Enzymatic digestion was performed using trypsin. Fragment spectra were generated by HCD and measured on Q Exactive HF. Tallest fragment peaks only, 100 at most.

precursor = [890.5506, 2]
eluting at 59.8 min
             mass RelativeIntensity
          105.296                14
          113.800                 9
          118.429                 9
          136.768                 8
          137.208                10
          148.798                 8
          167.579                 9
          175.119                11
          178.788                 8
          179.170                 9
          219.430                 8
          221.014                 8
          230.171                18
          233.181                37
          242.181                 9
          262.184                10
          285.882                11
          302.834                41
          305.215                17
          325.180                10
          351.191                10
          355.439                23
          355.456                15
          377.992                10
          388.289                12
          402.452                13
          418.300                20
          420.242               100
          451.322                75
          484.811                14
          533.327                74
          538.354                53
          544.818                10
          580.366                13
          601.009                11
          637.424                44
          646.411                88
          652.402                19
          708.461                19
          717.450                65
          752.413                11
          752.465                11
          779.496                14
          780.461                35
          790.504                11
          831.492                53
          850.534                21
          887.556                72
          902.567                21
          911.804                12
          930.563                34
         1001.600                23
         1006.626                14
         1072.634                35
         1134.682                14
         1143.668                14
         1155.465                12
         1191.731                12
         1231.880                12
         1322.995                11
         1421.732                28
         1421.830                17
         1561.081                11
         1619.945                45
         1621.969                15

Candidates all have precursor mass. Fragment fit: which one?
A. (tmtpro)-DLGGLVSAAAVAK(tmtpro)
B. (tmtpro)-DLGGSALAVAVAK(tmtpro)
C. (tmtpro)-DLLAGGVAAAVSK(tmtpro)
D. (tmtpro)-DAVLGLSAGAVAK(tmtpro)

The peptide is (tmtpro)-DLLAGGVAAAVSK(tmtpro) (C). Per candidate, the matched b and y ions number 3 for A, 3 for B, 17 for C and 2 for D.

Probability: 99%
Matched peaks: 420.24 [b1] | 646.41 [b3] | 451.32 [y1] | 533.33 [b2] | 717.45 [b4] | 831.49 [b6] | 538.35 [y2] | 637.42 [y3] | 1072.63 [b9] | 930.56 [b7] | 1001.60 [b8] | 850.53 [y6] | 902.57 [a7] | 708.46 [y4] | 305.22 [whole tag] | 1134.68 [y10] | 1143.67 [b10] | 1006.63 [y8] | 779.50 [y5]